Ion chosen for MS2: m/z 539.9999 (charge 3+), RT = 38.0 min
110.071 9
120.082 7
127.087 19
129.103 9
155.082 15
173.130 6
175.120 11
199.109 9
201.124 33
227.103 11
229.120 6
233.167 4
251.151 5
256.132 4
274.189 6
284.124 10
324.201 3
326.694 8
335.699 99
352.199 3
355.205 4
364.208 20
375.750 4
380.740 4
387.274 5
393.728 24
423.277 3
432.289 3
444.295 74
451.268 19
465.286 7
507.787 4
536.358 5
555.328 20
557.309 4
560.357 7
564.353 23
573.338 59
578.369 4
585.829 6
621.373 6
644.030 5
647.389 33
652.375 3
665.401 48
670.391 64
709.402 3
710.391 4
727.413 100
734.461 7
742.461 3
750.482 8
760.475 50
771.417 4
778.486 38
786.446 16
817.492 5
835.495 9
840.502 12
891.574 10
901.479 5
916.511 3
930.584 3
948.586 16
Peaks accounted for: 175.120 [y1+ +R], 274.189 [y2+ +V], 387.274 [y3+ +L], 444.295 [y4+ +G], 573.338 [y5+ +E], 670.391 [y6+ +P], 335.699 [y6++], 727.413 [y7+ +G], 364.208 [y7++], 840.502 [y8+ +L], 201.124 [b2+ +SL], 451.268 [b4+ +IH], 564.353 [b5+ +L], 665.401 [b6+ +T], 778.486 [b7+ +L], 891.574 [b8+ +L], 948.586 [b9+ +G], 555.328 [y5-H2O+], 652.375 [y6-H2O+], 326.694 [y6-H2O++], 709.402 [y7-H2O+], 710.391 [y7-NH3+], 355.205 [y7-H2O++], 647.389 [b6-H2O+], 324.201 [b6-H2O++], 760.475 [b7-H2O+], 380.740 [b7-H2O++], 930.584 [b9-H2O+], 173.130 [a2+], 423.277 [a4+], 536.358 [a5+], 127.087 [internal-GP-CO], 155.082 [internal-GP], 199.109 [internal-PE-CO], 227.103 [internal-PE], 251.151 [internal-IH], 284.124 [internal-GPE], 352.199 [internal-HLT], 465.286 [internal-IHLT], 110.071 [immonium H]
Putative IDs:
1. SLIHLTLLGPEGLVR, probability 0.99
Mods: none
Elemental formula: C74H128N20O20
Theoretical neutral mass: 1616.9614 Da
Error: +10.2 ppm
Bond coverage: 12 of 14
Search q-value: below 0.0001
Organism: Nitratidesulfovibrio vulgaris
Neutral mass: 1616.978 Da
Order not fixed by the main ion series: S1-L2, I3-H4

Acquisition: The study's record names Nitratidesulfovibrio vulgaris str. Hildenborough and Methanococcus maripaludis S2. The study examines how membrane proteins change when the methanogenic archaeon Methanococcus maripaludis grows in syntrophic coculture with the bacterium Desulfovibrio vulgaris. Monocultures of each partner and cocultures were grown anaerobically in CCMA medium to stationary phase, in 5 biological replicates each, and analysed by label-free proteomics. Experimental condition: material: whole cells; medium: CCMA medium, anaerobic, 37 °C; time: stationary phase. The peptides result from digestion with trypsin. The peptide ions were fragmented by HCD; the mass spectrometer was Orbitrap Exploris 480.